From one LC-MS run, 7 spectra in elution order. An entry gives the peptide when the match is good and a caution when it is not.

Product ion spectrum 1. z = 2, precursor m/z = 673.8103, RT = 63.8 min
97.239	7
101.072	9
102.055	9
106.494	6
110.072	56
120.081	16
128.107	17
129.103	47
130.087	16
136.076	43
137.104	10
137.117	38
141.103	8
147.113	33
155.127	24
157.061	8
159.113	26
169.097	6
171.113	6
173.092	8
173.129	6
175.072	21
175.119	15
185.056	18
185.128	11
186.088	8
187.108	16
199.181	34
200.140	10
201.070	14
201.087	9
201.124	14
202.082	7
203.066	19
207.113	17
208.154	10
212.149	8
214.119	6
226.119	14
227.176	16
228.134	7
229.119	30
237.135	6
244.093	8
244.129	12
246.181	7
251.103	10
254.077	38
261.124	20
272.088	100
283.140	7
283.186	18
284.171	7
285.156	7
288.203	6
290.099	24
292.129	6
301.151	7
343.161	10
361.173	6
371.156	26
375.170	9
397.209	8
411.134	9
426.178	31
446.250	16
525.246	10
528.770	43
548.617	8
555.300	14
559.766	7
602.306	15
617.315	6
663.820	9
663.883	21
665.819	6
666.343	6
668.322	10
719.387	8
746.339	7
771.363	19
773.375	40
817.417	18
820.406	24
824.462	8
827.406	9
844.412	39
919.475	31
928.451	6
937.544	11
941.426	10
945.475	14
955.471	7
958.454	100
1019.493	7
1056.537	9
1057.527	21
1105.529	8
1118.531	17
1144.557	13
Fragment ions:
272.088,b3-H2O
958.454,y8
136.076,imm(Y)
773.375,y6
844.412,y7
137.117,y1-H2O
371.156,b4-H2O
290.099,b3
155.127,y1
175.072,a2
1057.527,y9
203.066,b2
283.186,y3
185.056,b2-H2O
446.250,y4
1144.557,y10
941.426,y8-NH3
208.154,y2-H2O
301.151,internal SVN
285.156,internal VNA
283.140,internal SVN-H2O
292.129,internal YGA
Sequences that fit:
1. DSSVNAVC[+125.0477]YGAK[+8.0142] [confident, 99%]
Modifications: N-ethylmaleimide on C8 and a heavy SILAC label on K12 | Precursor mass error: -0.2 ppm | Intensity explained: 36% | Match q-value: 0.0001

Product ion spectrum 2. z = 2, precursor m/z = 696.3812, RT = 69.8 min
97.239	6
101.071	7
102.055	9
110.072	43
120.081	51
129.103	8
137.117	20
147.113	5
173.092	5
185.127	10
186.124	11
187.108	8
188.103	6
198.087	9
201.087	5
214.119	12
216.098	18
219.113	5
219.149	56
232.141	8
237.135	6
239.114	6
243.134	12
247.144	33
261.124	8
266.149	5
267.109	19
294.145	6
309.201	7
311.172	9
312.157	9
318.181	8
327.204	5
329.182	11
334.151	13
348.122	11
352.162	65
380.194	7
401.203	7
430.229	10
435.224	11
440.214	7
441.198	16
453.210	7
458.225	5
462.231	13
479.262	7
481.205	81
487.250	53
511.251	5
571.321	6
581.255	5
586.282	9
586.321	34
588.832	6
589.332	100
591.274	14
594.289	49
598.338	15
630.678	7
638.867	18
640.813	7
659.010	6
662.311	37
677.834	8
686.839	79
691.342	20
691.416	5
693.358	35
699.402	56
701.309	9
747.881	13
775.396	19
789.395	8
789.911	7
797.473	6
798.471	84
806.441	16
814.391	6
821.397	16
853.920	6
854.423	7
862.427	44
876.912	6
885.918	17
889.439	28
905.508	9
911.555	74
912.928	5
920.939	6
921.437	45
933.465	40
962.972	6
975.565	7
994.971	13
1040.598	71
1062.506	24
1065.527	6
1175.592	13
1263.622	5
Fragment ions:
589.332,y11 2+
798.471,y8
481.205,b4
911.555,y9
1040.598,y10
352.162,b3
699.402,y7
487.250,y5
594.289,b5
110.072,imm(H)
693.358,b6
586.321,y6
267.109,internal HE
638.867,y12 2+
806.441,b7
334.151,b3-H2O
243.134,internal EI
214.119,internal VGG
430.229,y4
185.127,y1
905.508,b8
102.055,imm(E)
187.108,a2
479.262,internal VHEI
380.194,internal HEI
453.210,a4
237.135,internal VH
239.114,internal HE-CO
327.204,internal LVGG
Sequences that fit:
1. DVHEIVLVGGSTR[+10.0083] [confident, 99%]
Modifications: a heavy SILAC label on R13 | Precursor mass error: +2.5 ppm | Intensity explained: 48% | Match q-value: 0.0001

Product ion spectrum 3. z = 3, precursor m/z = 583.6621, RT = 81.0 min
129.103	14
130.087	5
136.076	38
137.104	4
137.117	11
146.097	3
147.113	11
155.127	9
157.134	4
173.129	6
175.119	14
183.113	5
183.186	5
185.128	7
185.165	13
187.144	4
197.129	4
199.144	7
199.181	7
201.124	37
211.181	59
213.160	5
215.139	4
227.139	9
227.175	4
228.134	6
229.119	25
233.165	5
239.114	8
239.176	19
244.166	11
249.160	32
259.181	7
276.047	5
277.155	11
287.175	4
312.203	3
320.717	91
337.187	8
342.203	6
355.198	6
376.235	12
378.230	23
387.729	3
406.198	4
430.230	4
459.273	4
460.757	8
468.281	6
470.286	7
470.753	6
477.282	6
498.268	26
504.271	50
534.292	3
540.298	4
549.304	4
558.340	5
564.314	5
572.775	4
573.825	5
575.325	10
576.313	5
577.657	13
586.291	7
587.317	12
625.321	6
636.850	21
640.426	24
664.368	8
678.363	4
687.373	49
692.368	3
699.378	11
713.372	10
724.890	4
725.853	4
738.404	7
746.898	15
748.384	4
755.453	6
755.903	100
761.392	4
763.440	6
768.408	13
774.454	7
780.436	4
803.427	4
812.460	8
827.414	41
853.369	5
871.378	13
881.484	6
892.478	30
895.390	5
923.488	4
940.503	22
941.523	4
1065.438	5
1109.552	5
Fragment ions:
755.903,y13 2+
320.717,y5 2+
211.181,a2
504.271,y13 3+
687.373,y12 2+
640.426,y5
378.230,y6 2+
636.850,y11 2+
239.176,b2
746.898,y13-H2O 2+
175.119,y1
577.657,prec-H2O 3+
587.317,y10 2+
376.235,b3
477.282,b4
755.453,y6
1109.552,b10
558.340,b5-H2O
459.273,b4-H2O
678.363,y12-H2O 2+
312.203,y5-NH3 2+
Sequences that fit:
1. [+26.0157]-IVHTVTTTDDPVIRR [leaning, 80%]

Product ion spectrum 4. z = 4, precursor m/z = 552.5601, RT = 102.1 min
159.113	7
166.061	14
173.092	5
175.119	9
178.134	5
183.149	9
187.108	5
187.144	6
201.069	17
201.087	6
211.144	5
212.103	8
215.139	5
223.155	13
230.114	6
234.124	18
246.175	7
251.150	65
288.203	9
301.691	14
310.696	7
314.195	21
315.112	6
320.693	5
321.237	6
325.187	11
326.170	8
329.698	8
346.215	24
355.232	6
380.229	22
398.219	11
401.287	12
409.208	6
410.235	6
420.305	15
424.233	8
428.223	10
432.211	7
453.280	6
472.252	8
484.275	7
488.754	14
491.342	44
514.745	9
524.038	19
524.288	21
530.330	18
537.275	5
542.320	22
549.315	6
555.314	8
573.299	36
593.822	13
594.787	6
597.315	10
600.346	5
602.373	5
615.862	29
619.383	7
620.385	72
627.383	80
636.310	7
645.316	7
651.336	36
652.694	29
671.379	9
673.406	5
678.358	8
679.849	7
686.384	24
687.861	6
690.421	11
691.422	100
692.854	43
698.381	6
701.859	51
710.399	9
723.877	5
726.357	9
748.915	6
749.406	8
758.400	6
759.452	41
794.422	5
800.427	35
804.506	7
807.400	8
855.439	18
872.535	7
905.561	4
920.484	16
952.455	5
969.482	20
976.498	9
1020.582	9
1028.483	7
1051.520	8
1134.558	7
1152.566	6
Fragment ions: no assignments
Sequences that fit: no reliable match

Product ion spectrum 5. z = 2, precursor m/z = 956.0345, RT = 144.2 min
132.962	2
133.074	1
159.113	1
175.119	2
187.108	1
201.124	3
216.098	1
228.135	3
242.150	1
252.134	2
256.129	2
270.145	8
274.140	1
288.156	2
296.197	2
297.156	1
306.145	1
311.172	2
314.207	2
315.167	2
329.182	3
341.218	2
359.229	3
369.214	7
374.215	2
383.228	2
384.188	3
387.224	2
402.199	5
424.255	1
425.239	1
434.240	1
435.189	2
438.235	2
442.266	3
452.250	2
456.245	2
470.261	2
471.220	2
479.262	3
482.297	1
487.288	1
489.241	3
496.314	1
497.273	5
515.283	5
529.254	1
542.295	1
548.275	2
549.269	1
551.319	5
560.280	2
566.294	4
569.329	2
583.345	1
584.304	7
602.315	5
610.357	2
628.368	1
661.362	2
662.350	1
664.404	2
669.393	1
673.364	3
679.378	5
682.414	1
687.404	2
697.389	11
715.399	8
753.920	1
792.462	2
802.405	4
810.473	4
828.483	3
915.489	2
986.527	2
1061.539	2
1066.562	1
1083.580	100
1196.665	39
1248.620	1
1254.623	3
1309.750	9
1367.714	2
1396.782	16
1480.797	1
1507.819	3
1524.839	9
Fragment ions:
1083.580,y10
1196.665,y11
1396.782,y13
697.389,b7-H2O
1309.750,y12
1524.839,y14
715.399,b7
270.145,b3-H2O
584.304,b6-H2O
369.214,b4-H2O
402.199,internal SSVQ
515.283,b5
497.273,b5-H2O
602.315,b6
802.405,y7
810.473,b8-H2O
828.483,b8
673.364,y6
329.182,internal QSI
201.124,b2
228.135,internal VQ
1507.819,y14-NH3
489.241,y4
359.229,a4
442.266,internal QSII
315.167,internal SVQ
374.215,y3
387.224,b4
175.119,y1
560.280,y5
687.404,a7
915.489,y8
986.527,y9
288.156,b3
256.129,internal SSV-H2O
296.197,internal SII-H2O
311.172,internal QSI-H2O
314.207,internal SII
159.113,internal SV-CO
187.108,internal SV
753.920,y14-H2O 2+
297.156,internal SVQ-H2O
216.098,internal QS
274.140,internal SSV
542.295,y10 2+
1066.562,y10-NH3
487.288,a5
Sequences that fit:
1. ISSVQSIIPALELAN[+0.9840]AQR [fairly confident, 90%]
2. ISSVQSIIPALELANAQ[+0.9840]R [doubtful, 5%]
Modifications: deamidation on N15 | Precursor mass error: +3.7 ppm | Intensity explained: 80% | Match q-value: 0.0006 | Source protein: Heat shock protein 60A (Hsp60A, O02649)

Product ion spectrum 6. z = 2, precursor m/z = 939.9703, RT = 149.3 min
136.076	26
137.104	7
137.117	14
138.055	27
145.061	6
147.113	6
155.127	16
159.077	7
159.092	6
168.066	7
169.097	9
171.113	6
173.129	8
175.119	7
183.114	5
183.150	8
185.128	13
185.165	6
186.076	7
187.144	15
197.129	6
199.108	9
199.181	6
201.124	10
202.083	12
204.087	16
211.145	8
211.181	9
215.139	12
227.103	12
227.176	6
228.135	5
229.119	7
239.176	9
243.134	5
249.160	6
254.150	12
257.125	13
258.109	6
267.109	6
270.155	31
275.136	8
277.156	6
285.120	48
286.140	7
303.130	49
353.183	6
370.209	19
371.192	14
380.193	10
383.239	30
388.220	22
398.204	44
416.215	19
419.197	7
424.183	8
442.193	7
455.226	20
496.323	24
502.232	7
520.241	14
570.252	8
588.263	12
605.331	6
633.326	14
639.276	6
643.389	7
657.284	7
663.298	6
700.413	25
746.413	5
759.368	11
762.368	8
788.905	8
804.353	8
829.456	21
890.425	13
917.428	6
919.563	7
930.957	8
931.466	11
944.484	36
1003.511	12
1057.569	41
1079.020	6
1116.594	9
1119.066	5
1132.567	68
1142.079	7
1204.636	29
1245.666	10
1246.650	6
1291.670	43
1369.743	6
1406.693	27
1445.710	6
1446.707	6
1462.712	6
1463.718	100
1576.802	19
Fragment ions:
1463.718,y13
303.130,b4
285.120,b4-H2O
398.204,b5-H2O
1291.670,y11
1057.569,y9
944.484,y8
270.155,y2
383.239,y3
1204.636,y10
1406.693,y12
700.413,y6
496.323,y4
388.220,a5
829.456,y7
455.226,b6-H2O
416.215,b5
1576.802,y14
155.127,y1
187.144,internal TL-CO
137.117,y1-H2O
215.139,internal TL
588.263,b7
202.083,b3
931.466,prec-H2O 2+ 13C
201.124,internal LD-CO
570.252,b7-H2O
275.136,a4
804.353,b9-H2O
788.905,y14 2+
930.957,prec-H2O 2+
657.284,b8-H2O
159.077,internal GT
643.389,y5
229.119,internal LD
286.140,internal LGD
145.061,b2
227.176,internal LL
1446.707,y13-H2O 13C
197.129,internal TL-H2O
1445.710,y13-H2O
199.181,internal LL-CO
171.113,internal LG
Sequences that fit:
1. SGGTLGDSFLDEGFLLDK[+8.0142] [confident, 99%]
Modifications: a heavy SILAC label on K18 | Precursor mass error: +6.5 ppm | Intensity explained: 60% | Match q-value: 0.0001 | Source protein: T-complex protein 1 subunit beta (CCT2, Q9W392)

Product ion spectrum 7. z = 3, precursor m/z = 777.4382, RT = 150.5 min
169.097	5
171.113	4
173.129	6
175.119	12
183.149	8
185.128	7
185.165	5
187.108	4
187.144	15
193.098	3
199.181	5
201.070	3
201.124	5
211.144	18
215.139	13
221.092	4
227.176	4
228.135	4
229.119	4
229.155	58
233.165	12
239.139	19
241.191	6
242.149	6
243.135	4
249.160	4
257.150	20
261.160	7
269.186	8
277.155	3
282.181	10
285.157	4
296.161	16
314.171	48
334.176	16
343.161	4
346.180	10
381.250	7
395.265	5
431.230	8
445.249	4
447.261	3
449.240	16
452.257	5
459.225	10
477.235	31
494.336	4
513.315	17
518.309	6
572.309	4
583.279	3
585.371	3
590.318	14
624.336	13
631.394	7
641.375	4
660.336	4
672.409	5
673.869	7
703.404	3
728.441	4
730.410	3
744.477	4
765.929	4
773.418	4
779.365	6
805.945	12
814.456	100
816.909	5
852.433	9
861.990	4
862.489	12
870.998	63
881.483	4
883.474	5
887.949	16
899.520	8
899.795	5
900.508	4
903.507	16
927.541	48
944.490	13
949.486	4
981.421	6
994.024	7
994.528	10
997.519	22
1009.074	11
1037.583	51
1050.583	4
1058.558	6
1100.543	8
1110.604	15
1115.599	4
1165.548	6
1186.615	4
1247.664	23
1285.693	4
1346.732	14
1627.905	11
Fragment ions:
814.456,y14 2+
870.998,y15 2+
229.155,a2
1037.583,y18 2+
927.541,y16 2+
314.171,b3
477.235,b4
1247.664,y10
997.519,y8
257.150,b2
239.139,b2-H2O
211.144,internal LP
513.315,y4
334.176,internal LGY
449.240,a4
296.161,b3-H2O
1110.604,y9
1346.732,y11
590.318,b5
624.336,y10 2+
175.119,y1
862.489,y15-NH3 2+
805.945,y14-NH3 2+
1627.905,y14
1009.074,y17 2+
282.181,internal LPA
459.225,b4-H2O
183.149,internal LP-CO
185.128,internal AI
381.250,internal PAIV
673.869,y11 2+
631.394,internal PAIVHI
518.309,internal PAIVH
242.149,internal LQ
169.097,internal PA
395.265,internal ILPA
199.181,internal IL-CO
883.474,y7
227.176,internal IL
641.375,y5
249.160,internal YI-CO
171.113,internal LG
765.929,y13 2+
228.135,internal IN
572.309,b5-H2O
221.092,internal GY
703.404,b6
447.261,internal LGYI
277.155,internal YI
730.410,y12 2+
193.098,internal GY-CO
Sequences that fit:
1. [+42.0106]-TLGYILPAIVHINNQQPLQR [leaning, 75%]

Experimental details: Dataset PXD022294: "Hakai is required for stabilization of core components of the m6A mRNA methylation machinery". The sample is from Drosophila melanogaster. Sample conditions: strain: S2R+; material: cells; silac mix: Hakai knockdown (heavy) vs lacZ control knockdown (light), forward. Proteolysis: trypsin. Fragmentation by HCD; spectra measured on Q Exactive Plus.